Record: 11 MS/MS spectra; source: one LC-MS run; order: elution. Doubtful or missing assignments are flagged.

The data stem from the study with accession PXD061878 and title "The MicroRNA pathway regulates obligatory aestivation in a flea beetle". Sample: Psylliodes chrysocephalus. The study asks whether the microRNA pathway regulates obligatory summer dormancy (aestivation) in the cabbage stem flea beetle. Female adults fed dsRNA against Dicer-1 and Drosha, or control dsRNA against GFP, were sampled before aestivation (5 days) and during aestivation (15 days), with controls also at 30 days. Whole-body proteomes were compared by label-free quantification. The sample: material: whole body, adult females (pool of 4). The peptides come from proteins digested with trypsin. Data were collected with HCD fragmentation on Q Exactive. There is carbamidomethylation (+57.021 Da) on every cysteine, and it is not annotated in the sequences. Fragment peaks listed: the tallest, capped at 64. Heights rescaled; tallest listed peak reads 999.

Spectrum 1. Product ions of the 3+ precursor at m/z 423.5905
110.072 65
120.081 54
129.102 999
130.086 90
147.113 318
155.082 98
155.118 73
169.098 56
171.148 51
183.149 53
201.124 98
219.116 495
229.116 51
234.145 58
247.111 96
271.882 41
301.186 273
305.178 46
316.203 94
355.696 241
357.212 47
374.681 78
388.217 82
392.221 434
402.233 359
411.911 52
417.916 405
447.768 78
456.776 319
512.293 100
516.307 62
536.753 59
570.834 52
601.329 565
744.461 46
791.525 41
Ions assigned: 147.113 y1; 234.145 y2; 305.178 y3; 402.233 y4; 744.461 y7; 456.776 y9 2+; 570.834 y11 2+; 357.212 b3; 129.102 y1-H2O; 130.086 y1-NH3; 447.768 y9-H2O 2+; 512.293 y10-H2O 2+; 417.916 prec-NH3 3+
Proposed peptide: KVEPATLKPASK
Probability correct: 0.98
Species: Psylliodes chrysocephalus; Observed mass: 1267.750 Da; Order taken from the database: V2-E3, P4-A5, T6-K8

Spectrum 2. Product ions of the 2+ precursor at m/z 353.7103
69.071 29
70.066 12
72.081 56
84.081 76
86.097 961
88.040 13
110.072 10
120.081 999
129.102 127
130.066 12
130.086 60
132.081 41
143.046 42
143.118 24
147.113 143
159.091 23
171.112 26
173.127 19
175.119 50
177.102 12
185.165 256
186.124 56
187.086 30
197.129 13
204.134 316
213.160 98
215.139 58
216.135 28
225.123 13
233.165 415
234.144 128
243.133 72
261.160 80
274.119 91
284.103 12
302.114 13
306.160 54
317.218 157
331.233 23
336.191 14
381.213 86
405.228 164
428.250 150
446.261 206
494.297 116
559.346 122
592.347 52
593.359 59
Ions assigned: 147.113 y1; 204.134 y2; 317.218 y3; 216.135 b2; 129.102 y1-H2O; 130.086 y1-NH3; 186.124 y2-H2O; 187.086 b4-NH3 2+; 84.081 Imm-K-NH3; 86.097 Imm-L/I
Proposed peptide: KSSSIGK
Probability correct: 0.40
Observed mass: 705.406 Da

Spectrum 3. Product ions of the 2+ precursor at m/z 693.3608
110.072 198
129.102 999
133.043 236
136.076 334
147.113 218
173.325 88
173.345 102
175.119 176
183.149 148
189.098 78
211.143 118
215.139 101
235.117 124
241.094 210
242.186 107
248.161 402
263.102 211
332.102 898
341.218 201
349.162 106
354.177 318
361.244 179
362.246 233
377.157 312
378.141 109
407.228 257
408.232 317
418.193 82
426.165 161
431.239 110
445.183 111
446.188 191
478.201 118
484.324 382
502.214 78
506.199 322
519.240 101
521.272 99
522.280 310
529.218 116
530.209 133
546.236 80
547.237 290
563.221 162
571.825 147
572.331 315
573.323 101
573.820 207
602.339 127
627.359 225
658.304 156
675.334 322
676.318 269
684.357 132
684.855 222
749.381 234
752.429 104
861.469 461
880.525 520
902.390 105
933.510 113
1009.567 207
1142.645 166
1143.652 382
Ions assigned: no ion series assigned
Proposed peptide: unidentified
Observed mass: 1384.707 Da

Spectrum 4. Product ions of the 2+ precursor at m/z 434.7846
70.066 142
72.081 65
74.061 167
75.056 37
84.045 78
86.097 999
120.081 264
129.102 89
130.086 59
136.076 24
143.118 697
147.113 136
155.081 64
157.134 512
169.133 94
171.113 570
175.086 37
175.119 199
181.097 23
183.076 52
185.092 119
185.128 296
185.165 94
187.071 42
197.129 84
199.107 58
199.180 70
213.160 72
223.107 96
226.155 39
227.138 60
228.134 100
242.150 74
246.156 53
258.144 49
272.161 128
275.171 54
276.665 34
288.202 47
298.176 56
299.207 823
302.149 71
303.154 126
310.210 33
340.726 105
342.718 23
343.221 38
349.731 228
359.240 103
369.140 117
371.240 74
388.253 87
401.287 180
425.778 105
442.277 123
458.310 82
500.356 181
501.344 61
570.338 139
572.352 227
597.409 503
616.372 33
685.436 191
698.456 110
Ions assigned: 175.119 y1; 288.202 y2; 401.287 y3; 500.356 y4; 597.409 y5; 299.207 y5 2+; 698.456 y6; 349.731 y6 2+; 171.113 b2; 272.161 b3; 340.726 y6-H2O 2+; 143.118 a2; 425.778 prec-H2O 2+; 169.133 internal PV-CO; 181.097 internal TP-H2O; 185.165 internal VL-CO; 197.129 internal PV; 199.107 internal TP; 213.160 internal VL; 298.176 internal TPV; 310.210 internal PVL; 70.066 Imm-P; 72.081 Imm-V; 74.061 Imm-T; 86.097 Imm-L/I
Proposed peptide: GITPVLLR
Probability correct: 0.90
Species: Psylliodes chrysocephalus; Observed mass: 867.555 Da; Order taken from the database: G1-I2
Likely also present: AIINVLAR (2+, m/z 435.28): 185.128 b2; 246.156 y2; 359.240 y3; 458.310 y4; 572.352 y5; 685.436 y6

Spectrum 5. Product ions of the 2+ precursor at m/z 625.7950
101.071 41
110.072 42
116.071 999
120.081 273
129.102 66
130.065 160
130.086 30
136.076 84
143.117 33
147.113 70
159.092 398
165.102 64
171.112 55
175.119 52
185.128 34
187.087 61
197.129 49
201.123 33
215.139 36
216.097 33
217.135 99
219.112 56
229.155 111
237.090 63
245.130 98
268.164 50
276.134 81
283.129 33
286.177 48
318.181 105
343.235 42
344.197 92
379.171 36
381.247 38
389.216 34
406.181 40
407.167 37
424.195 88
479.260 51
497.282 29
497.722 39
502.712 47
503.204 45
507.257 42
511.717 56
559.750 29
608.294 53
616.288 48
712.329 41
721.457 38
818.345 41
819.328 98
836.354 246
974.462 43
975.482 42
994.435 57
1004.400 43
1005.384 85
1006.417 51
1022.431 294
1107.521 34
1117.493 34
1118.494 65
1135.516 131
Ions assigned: 116.071 y1; 229.155 y2; 216.097 b2; 424.195 b4; 836.354 b8; 1022.431 b9; 511.717 b9 2+; 1135.516 b10; 712.329 y6-H2O; 406.181 b4-H2O; 407.167 b4-NH3; 818.345 b8-H2O; 819.328 b8-NH3; 502.712 b9-H2O 2+; 503.204 b9-NH3 2+; 1118.494 b10-NH3; 559.750 b10-NH3 2+; 101.071 a1; 994.435 a9; 1107.521 a10; 110.072 Imm-H; 159.092 Imm-W
Proposed peptide: QSAHPDAEWLP
Probability correct: 0.75
Observed mass: 1249.575 Da

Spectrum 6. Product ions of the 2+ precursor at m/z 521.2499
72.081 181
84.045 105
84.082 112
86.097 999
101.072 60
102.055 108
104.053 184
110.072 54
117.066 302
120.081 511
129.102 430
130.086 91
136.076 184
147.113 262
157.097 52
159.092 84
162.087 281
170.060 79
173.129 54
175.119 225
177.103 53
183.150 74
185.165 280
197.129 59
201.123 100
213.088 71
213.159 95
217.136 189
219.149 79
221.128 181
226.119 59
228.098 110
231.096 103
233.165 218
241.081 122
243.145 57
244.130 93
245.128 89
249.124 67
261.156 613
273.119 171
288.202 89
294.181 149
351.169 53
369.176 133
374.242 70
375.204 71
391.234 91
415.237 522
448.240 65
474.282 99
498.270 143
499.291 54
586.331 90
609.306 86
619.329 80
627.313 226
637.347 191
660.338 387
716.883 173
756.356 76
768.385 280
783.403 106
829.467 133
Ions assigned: 147.113 y1; 294.181 y2; 498.270 y4; 627.313 y5; 783.403 y7; 129.102 y1-H2O; 130.086 y1-NH3; 609.306 y5-H2O; 241.081 b2-H2O; 102.055 a1; 231.096 a2; 72.081 Imm-V; 84.045 Imm-E-H2O; 84.082 Imm-K-NH3; 120.081 Imm-F
Proposed peptide: EEGVEGFFK
Probability correct: 0.90
Species: Psylliodes chrysocephalus; Observed mass: 1040.485 Da; Order taken from the database: G3-V4, G6-F7

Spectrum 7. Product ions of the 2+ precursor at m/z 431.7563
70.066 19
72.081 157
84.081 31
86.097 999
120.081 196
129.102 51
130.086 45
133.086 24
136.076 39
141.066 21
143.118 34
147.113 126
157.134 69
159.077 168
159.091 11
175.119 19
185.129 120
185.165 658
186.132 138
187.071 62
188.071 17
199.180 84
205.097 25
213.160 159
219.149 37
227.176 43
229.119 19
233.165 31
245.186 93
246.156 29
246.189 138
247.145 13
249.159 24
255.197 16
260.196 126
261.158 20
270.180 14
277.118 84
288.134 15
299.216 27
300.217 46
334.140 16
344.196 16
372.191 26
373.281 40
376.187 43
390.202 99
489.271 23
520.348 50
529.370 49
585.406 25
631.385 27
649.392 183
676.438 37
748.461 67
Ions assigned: 147.113 y1; 260.196 y2; 373.281 y3; 529.370 y5; 676.438 y6; 187.071 b2; 334.140 b3; 129.102 y1-H2O; 130.086 y1-NH3; 159.077 a2; 199.180 internal LI-CO; 219.149 internal FV-CO; 227.176 internal LI; 247.145 internal FV; 270.180 internal VGL; 72.081 Imm-V; 84.081 Imm-K-NH3; 86.097 Imm-L/I; 120.081 Imm-F
Proposed peptide: DAFVGLIK
Probability correct: 0.70
Observed mass: 861.498 Da
Likely also present: LVEFLIK (2+, m/z 431.28): 213.160 b2; 489.271 b4; 520.348 y4; 649.392 y5; 748.461 y6

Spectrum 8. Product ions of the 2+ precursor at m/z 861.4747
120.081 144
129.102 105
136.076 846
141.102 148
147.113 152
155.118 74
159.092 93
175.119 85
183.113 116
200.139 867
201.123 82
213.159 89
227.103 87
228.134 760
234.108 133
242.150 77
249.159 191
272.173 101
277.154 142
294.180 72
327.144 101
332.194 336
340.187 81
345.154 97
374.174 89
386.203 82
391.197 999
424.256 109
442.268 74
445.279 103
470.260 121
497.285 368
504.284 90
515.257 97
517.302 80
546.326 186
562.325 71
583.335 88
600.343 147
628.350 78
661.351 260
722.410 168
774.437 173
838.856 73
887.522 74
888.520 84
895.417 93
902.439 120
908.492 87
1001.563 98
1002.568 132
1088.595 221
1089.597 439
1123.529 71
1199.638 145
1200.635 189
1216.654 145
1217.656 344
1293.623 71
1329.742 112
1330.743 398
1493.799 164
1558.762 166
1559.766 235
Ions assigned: no ion series assigned
Proposed peptide: no reliable match
Observed mass: 1720.935 Da

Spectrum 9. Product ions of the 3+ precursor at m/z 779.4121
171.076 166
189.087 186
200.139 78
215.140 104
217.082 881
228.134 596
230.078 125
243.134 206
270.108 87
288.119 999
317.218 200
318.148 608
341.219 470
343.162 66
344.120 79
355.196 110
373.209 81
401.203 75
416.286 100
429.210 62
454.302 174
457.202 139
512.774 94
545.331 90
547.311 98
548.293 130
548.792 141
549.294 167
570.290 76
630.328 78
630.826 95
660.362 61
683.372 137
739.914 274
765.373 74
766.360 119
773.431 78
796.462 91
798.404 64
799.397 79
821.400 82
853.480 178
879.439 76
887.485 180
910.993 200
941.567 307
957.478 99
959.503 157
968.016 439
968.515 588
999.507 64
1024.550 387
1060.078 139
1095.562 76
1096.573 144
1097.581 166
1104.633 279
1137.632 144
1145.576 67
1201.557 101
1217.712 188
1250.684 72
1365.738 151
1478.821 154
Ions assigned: no ion series assigned
Proposed peptide: unknown
Observed mass: 2335.214 Da

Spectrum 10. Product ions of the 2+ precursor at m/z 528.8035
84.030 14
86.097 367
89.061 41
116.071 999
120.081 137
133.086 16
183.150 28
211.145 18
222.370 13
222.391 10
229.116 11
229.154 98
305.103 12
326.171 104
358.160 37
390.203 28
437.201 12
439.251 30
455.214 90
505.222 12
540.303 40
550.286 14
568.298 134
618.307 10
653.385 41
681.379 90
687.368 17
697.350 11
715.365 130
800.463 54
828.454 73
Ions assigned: 116.071 y1; 229.154 y2; 211.145 b2; 439.251 b4; 568.298 b5; 681.379 b6; 828.454 b7; 715.365 y6-H2O; 550.286 b5-H2O; 183.150 a2; 540.303 a5; 653.385 a6; 229.116 internal LD; 326.171 internal PLD; 358.160 internal LDE; 390.203 internal ELF; 455.214 internal PLDE; 86.097 Imm-L/I; 120.081 Imm-F
Proposed peptide: IPLDELFLP
Probability correct: 0.90
Species: Psylliodes chrysocephalus; Observed mass: 1055.592 Da; Order taken from the database: I1-P2, L3-D4

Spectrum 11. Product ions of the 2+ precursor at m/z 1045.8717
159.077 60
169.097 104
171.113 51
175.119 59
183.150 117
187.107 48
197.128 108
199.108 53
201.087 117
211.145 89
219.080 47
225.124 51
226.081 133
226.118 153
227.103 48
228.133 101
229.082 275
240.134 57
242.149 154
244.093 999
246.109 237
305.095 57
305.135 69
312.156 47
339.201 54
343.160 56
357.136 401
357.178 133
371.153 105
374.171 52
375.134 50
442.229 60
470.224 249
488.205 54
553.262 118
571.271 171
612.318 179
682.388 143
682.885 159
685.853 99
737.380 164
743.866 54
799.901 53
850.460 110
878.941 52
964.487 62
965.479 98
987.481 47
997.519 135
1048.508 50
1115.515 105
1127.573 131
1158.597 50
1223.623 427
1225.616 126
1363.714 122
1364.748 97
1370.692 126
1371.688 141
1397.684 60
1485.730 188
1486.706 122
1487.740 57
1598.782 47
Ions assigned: no ion series assigned
Proposed peptide: unknown
Observed mass: 2089.729 Da